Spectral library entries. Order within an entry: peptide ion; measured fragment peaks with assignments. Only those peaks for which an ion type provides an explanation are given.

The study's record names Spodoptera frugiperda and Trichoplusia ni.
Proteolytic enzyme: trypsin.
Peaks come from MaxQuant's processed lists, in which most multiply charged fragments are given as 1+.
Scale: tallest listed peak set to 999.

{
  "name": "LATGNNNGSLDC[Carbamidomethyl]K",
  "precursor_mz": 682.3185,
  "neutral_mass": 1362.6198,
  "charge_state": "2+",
  "ms2": {"129.102": [371, "y1-H2O"], "130.086": [146, "y1-NH3"], "131.082": [54, "internal TG-CO"], "133.043": [78, "Imm-C(cam)"], "145.097": [53, "internal AT-CO"], "147.113": [258, "y1"], "155.081": [79, "internal AT-H2O"], "157.134": [517, "a2"], "159.076": [119, "internal TG"], "172.072": [49, "internal GN"], "173.092": [115, "internal AT"], "185.129": [500, "b2"], "229.094": [59, "internal NN"], "273.119": [74, "internal TGN"], "286.176": [60, "b3"], "289.134": [100, "y2-H2O"], "290.116": [77, "y2-NH3"], "307.143": [999, "y2"], "422.169": [329, "y3"], "535.255": [201, "y4"], "622.287": [151, "y5"], "667.316": [187, "b7-H2O"], "679.307": [356, "y6"], "776.326": [66, "y7-NH3"], "793.350": [221, "y7"], "890.369": [88, "y8-NH3"], "907.391": [185, "y8"], "1021.437": [55, "y9"], "1061.431": [84, "y10-NH3"], "1078.456": [173, "y10"], "1162.485": [109, "y11-NH3"], "1179.504": [128, "y11"]}
}
How sure: 0.99

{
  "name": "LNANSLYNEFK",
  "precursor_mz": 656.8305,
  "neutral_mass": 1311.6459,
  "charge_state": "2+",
  "ms2": {"120.081": [501, "Imm-F"], "129.103": [656, "y1-H2O"], "130.087": [367, "y1-NH3"], "136.076": [927, "Imm-Y"], "147.113": [641, "y1"], "200.139": [233, "a2"], "211.108": [355, "b2-NH3"], "228.135": [999, "b2"], "294.181": [417, "y2"], "299.172": [222, "b3"], "405.214": [204, "y3-H2O"], "407.155": [152, "internal YNE"], "423.225": [119, "y3"], "520.240": [137, "y4-NH3"], "537.268": [371, "y4"], "700.330": [473, "y5"], "813.412": [188, "y6"], "900.447": [323, "y7"], "1014.492": [225, "y8"], "1085.525": [312, "y9"]}
}
How sure: 0.99

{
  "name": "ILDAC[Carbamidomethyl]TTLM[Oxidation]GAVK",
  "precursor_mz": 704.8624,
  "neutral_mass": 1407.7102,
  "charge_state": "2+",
  "ms2": {"129.102": [155, "y1-H2O"], "130.087": [123, "y1-NH3"], "133.043": [203, "Imm-C(cam)"], "147.113": [223, "y1"], "199.181": [999, "a2"], "227.175": [331, "b2"], "246.181": [91, "y2"], "300.155": [105, "internal LDA"], "342.202": [362, "b3"], "347.101": [70, "internal DAC[Carbamidomethyl]"], "374.240": [235, "y4"], "457.277": [138, "y5-CH4SO"], "521.276": [157, "y5"], "570.361": [79, "y6-CH4SO"], "634.360": [86, "y6"], "671.409": [85, "y7-CH4SO"], "735.409": [132, "y7"], "772.456": [187, "y8-CH4SO"], "836.455": [160, "y8"], "932.487": [192, "y9-CH4SO"], "996.484": [128, "y9"], "1003.526": [145, "y10-CH4SO"], "1067.520": [96, "y10"], "1118.552": [328, "y11-CH4SO"], "1182.548": [189, "y11"]}
}
How sure: 0.99

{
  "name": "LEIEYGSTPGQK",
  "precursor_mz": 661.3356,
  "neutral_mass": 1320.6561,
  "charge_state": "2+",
  "ms2": {"129.103": [61, "y1-H2O"], "130.087": [31, "y1-NH3"], "136.076": [146, "Imm-Y"], "147.113": [55, "y1"], "186.088": [22, "internal GQ"], "215.139": [743, "a2"], "225.124": [44, "b2-H2O"], "243.134": [999, "b2"], "257.161": [29, "y2-H2O"], "258.145": [62, "y2-NH3"], "275.103": [24, "internal EY-H2O"], "275.172": [34, "y2"], "283.140": [153, "internal PGQ"], "293.113": [25, "internal EY"], "332.191": [63, "y3"], "354.167": [25, "internal EIE-H2O"], "356.218": [69, "b3"], "372.180": [42, "internal EIE"], "406.200": [29, "internal IEY"], "411.236": [43, "y4-H2O"], "412.219": [61, "y4-NH3"], "429.246": [850, "y4"], "485.262": [31, "b4"], "512.283": [26, "y5-H2O"], "530.295": [73, "y5"], "617.327": [54, "y6"], "674.348": [261, "y7"], "837.410": [308, "y8"], "948.443": [64, "y9-H2O"], "966.455": [178, "y9"], "1079.538": [92, "y10"]}
}
How sure: 0.99

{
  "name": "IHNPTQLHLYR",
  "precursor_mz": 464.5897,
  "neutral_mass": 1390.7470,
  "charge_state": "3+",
  "ms2": {"110.072": [999, "Imm-H"], "112.087": [43, "Imm-R-NH3"], "136.076": [610, "Imm-Y"], "158.092": [73, "y1-NH3"], "175.119": [507, "y1"], "223.155": [104, "a2"], "327.167": [43, "internal PTQ"], "338.182": [133, "y2"], "365.191": [67, "b3"], "451.266": [185, "y3"], "588.325": [365, "y4"], "701.411": [202, "y5"], "829.468": [158, "y6"], "930.513": [165, "y7"], "1027.567": [169, "y8"]}
}
How sure: 0.99